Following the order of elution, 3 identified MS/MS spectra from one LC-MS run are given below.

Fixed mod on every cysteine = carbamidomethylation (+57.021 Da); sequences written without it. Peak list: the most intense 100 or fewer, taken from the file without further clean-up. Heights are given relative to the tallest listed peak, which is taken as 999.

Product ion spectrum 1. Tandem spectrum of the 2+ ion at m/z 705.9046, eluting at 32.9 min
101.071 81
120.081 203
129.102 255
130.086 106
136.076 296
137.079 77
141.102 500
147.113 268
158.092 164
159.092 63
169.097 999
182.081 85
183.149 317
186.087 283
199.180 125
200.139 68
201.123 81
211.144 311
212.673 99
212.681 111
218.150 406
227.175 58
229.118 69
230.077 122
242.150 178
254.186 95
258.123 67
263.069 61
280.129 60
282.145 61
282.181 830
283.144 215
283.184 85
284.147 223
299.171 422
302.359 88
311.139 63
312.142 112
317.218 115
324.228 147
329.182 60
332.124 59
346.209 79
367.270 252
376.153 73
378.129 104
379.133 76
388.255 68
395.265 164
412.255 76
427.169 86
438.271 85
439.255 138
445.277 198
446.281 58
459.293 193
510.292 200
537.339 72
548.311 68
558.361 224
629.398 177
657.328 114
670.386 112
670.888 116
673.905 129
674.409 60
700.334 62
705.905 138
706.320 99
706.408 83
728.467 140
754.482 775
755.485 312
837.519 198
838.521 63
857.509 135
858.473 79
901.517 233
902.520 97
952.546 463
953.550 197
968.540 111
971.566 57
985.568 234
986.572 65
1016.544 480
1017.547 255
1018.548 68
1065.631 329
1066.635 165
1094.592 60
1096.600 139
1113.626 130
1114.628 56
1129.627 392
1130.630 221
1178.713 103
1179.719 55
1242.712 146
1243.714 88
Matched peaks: y1 147.113; y2 218.150; y3 317.218; y4 388.255; y5 445.277; y6 558.361; y8 754.482; y9 901.517; y10 1016.544; y11 1129.627; y12 1242.712; y13++ 670.386; b2 169.097; b3 282.181; b4 395.265; b5 510.292; b6 657.328; b11 1094.592; y1-H2O 129.102; y1-NH3 130.086; y2-H2O 200.139; y2-NH3 201.123; y9-CH4SO 837.519; y10-CH4SO 952.546; y11-CH4SO 1065.631; y12-CH4SO 1178.713; a2 141.102; a3 254.186; a4 367.270; p-CH4SO++ 673.905; p++ 705.905; int(PI-CO) 183.149; int(II-CO) 199.180; int(PI) 211.144; int(II) 227.175; int(ID) 229.118; int(LGA) 242.150; int(DM(+15.99)) 263.069; int(GAVA) 299.171; int(PII) 324.228; int(IDM(+15.99)) 376.153; int(PVLGA) 438.271; int(PIID) 439.255; int(PVLGAV) 537.339; b3 isotope 283.184; y5 isotope 446.281; y13++ isotope 670.888; p-CH4SO++ isotope 674.409; p++ isotope 706.408; y8 isotope 755.485; y9-CH4SO isotope 838.521; y9 isotope 902.520; y10-CH4SO isotope 953.550; y10 isotope 1017.547; y10 2nd isotope 1018.548; y11-CH4SO isotope 1066.635; y11 isotope 1130.630; y12-CH4SO isotope 1179.719; y12 isotope 1243.714
Call: APIIDM(+15.99)PVLGAVAK
Confidence in the match: 99%
PTMs: oxidation on M6
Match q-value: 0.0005
Stretches of unproven order: P7-V8

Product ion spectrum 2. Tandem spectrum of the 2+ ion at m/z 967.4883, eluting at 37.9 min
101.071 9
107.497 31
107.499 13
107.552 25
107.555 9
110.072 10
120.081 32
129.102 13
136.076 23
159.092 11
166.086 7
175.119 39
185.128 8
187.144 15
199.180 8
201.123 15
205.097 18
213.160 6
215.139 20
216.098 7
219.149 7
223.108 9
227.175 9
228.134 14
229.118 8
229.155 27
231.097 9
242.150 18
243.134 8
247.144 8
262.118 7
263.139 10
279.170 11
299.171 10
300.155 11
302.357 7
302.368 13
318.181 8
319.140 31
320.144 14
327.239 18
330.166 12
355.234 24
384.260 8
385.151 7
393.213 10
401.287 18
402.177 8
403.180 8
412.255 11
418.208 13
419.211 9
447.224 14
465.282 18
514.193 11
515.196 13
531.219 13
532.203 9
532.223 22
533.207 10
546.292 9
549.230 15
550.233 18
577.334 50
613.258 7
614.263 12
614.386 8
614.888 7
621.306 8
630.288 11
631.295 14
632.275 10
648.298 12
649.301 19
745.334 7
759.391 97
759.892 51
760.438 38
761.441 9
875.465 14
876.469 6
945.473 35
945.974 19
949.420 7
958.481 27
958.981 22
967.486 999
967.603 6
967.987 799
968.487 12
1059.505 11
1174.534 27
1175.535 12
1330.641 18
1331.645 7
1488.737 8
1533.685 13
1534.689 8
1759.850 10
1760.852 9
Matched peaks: y1 175.119; y3 401.287; y6 760.438; y7 875.465; y14++ 759.391; b2 215.139; b11 1059.505; b12 1174.534; b15 1533.685; b17 1759.850; y3-NH3 384.260; y12-NH3 1330.641; a2 187.144; p-H2O++ 958.481; p++ 967.486; y14++ isotope 759.892; y6 isotope 761.441; y7 isotope 876.469; p-H2O++ isotope 958.981; p++ isotope 967.987; p++ 2nd isotope 968.487; b12 isotope 1175.535; y12-NH3 isotope 1331.645; b15 isotope 1534.689; b17 isotope 1760.852
Call: TISDAVSGGRDDVMEILR
Confidence in the match: 90%
PTMs: none
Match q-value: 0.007
Stretches of unproven order: T1-I2, S3-D4, A5-D11, V13-E15

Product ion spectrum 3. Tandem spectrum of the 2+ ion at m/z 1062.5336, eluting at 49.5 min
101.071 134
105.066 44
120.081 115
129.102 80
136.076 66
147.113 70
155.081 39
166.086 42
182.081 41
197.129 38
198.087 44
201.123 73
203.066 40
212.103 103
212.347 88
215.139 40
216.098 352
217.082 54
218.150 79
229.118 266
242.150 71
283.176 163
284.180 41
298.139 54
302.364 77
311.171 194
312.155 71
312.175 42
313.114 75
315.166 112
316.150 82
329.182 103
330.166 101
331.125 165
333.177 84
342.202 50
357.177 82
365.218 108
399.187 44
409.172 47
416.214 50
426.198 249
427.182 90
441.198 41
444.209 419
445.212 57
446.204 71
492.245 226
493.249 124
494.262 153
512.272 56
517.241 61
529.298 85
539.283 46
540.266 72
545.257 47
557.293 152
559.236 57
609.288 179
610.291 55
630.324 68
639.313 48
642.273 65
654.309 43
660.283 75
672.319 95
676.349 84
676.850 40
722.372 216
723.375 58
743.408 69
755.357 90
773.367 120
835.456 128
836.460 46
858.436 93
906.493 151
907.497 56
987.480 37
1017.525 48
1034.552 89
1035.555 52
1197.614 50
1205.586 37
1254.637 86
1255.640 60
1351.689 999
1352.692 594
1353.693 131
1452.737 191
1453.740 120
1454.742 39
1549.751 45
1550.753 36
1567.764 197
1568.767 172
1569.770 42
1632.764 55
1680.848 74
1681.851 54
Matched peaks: y1 147.113; y2 218.150; y3 365.218; y4 494.262; y5 609.288; y6 722.372; y7 835.456; y8 906.493; y9 1034.552; y10 1197.614; y11 1254.637; y12 1351.689; y12++ 676.349; y13 1452.737; y14 1567.764; y15 1680.848; b2 229.118; b3 316.150; b4 444.209; b5 557.293; b6 672.319; b7 773.367; y1-H2O 129.102; y9-NH3 1017.525; y14-H2O 1549.751; b3-H2O 298.139; b4-H2O 426.198; b4-NH3 427.182; b5-H2O 539.283; b5-NH3 540.266; b6-H2O 654.309; b7-H2O 755.357; a2 201.123; a4 416.214; a5 529.298; int(PG) 155.081; int(SQ-H2O) 198.087; int(DS) 203.066; int(SQ) 216.098; int(DT) 217.082; int(QL) 242.150; int(SQL-H2O) 311.171; int(LDT-H2O) 312.155; int(DSQ-H2O) 313.114; int(SQL) 329.182; int(LDT) 330.166; int(DSQ) 331.125; int(LLD) 342.202; int(QLD) 357.177; int(PGYQ) 446.204; int(PGYQA) 517.241; int(PGYQAL) 630.324; Q immonium 101.071; F immonium 120.081; Y immonium 136.076; int(SQL-H2O) isotope 312.175; b4 isotope 445.212; y5 isotope 610.291; y12++ isotope 676.850; y6 isotope 723.375; y7 isotope 836.460; y8 isotope 907.497; y9 isotope 1035.555; y11 isotope 1255.640; y12 isotope 1352.692; y12 2nd isotope 1353.693; y13 isotope 1453.740; y13 2nd isotope 1454.742; y14-H2O isotope 1550.753; y14 isotope 1568.767; y14 2nd isotope 1569.770; y15 isotope 1681.851
Call: LDSQLDTPGYQALLDEFAK
Confidence in the match: 99%
PTMs: none
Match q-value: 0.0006
Stretches of unproven order: L1-D2

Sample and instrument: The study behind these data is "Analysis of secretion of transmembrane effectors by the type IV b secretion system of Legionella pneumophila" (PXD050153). Sample origin: Legionella pneumophila. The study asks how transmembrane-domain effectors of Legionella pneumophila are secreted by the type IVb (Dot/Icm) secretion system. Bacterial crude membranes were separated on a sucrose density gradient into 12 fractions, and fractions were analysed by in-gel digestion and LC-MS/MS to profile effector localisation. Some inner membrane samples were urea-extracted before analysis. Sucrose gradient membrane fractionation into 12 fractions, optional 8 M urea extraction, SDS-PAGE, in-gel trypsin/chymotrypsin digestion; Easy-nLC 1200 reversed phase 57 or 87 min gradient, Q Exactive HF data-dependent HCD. Proteolysis: trypsin. MS2 fragmentation method: HCD.